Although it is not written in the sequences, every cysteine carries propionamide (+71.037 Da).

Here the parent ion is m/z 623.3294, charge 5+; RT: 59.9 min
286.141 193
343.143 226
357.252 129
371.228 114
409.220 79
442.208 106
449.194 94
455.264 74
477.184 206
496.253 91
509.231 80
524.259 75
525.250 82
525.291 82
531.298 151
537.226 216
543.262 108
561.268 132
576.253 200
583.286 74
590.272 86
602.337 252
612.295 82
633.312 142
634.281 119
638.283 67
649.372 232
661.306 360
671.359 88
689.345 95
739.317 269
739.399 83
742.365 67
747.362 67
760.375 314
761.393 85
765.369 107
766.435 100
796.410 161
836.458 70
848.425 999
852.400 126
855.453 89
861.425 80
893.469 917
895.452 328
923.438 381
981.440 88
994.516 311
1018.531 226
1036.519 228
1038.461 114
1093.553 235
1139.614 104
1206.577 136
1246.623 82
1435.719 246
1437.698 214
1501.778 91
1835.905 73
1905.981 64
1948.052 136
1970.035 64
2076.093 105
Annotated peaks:
- 357.252: y3
- 531.298: y4
- 602.337: y5
- 739.399: y6
- 796.410: y7
- 893.469: y8
- 994.516: y9
- 1435.719: y13
- 1948.052: y18
- 661.306: b6
- 760.375: b7
- 923.438: b8
- 1036.519: b9
- 583.286: b10++
- 742.365: b7-H2O
- 633.312: a6
- 343.143: int PNM
- 477.184: int SDHH
- 537.226: int PGHAC
- 543.262: int PNMVT
- 634.281: int PGHACP
ID: ALSDHHVYLEGTLLKPNMVTPGHACPIK (prob. 90%)
Formula: C139H222N38O39S2
Monoisotopic mass: 3111.5998 Da
Matched intensity: 45%
Bonds covered: 13 of 27
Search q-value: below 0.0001
Organism: Homo sapiens
Measured neutral mass: 3111.611 Da
Order not fixed by the main ion series: A1-H6, G11-K15, P16-V19, P26-K28

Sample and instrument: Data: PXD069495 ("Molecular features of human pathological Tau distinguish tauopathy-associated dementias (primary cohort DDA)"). Origin (species): Homo sapiens. Experimental condition: material: cerebral cortex; clinical group: Alzheimer disease; extract: sarkosyl-insoluble fraction. Protein digestion was performed with trypsin. MS used: timsTOF Pro.